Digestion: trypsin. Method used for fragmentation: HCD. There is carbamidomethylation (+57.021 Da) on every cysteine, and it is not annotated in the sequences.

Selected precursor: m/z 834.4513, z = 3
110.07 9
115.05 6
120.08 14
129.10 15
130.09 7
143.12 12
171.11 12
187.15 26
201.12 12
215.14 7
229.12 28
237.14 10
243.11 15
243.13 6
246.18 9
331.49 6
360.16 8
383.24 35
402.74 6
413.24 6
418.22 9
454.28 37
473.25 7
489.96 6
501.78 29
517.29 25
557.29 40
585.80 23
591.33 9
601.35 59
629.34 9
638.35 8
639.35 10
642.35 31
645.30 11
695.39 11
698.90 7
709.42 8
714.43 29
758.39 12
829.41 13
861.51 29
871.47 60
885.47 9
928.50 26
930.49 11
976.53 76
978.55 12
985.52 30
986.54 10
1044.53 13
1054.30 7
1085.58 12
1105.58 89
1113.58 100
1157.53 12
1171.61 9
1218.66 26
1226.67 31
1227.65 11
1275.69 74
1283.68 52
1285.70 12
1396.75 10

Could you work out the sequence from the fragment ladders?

Converting the precursor at m/z 834.4513 (3+) to neutral mass gives 2500.332 Da.

From the C-terminus, the y series, with water plus one proton (19.018) as its origin:
y2 246.18: +227.16 = a gap that may be K + V (this step gives no order)
y3 383.24: +137.06 = H
y4 454.28: +71.04 = A
y5 601.35: +147.07 = F
y6 714.43: +113.08 = L/I
y7 861.51: +147.08 = F
y8 976.53: +115.02 = D
y9 1105.58: +129.05 = E
y10 1218.66: +113.08 = L/I
y11 1275.69: +57.03 = G
Gap from the last y ion to MH+: 1225.65 = a stretch that the mass alone does not identify

In the b series, reading runs from the N-terminus and begins at a proton (1.007):
b2 229.12: +228.11 = a gap that may be D + L/I, or E + V, or M + P (this step gives no order)
b3 360.16: +131.04 = M
b5 645.30: +285.14 = a gap that may be E + R, or V + W (this step gives no order)
b6 758.39: +113.09 = L/I
b7 871.47: +113.08 = L/I
b8 928.50: +57.03 = G
b9 985.52: +57.02 = G
b10 1113.58: +128.06 = Q
b11 1226.67: +113.09 = L/I
b12 1283.68: +57.01 = G

Putting the steps together: <228.11>M<285.14>LLGGQLGLEDFLFAH<227.16>. This is not a full sequence. I and L are not distinguished.

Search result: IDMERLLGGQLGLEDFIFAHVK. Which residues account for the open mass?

ID accounts for the 228.11 gap (calc. 228.111).
ER accounts for the 285.14 gap (calc. 285.144).
VK accounts for the 227.16 gap (calc. 227.163).
Whole peptide: calculated 2500.315 Da, measured 2500.332.

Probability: 0.99
Annotation: y2 = 246.18, y3 = 383.24, y4 = 454.28, y5 = 601.35, y6 = 714.43, y7 = 861.51, y8 = 976.53, y9 = 1105.58, y10 = 1218.66, y11 = 1275.69, y11^2 = 638.35, b2 = 229.12, b3 = 360.16, b5 = 645.30, b6 = 758.39, b7 = 871.47, b8 = 928.50, b9 = 985.52, b10 = 1113.58, b10^2 = 557.29, b11 = 1226.67, b12 = 1283.68, b12^2 = 642.35, y1-18 = 129.10, y1-17 = 130.09, y11-18^2 = 629.34, a2 = 201.12, a10 = 1085.58, int. GG = 115.05, int. LG-28 = 143.12, int. LG = 171.11, int. HV = 237.14, int. GGQ = 243.11, int. LGLE = 413.24, immonium H = 110.07, immonium F = 120.08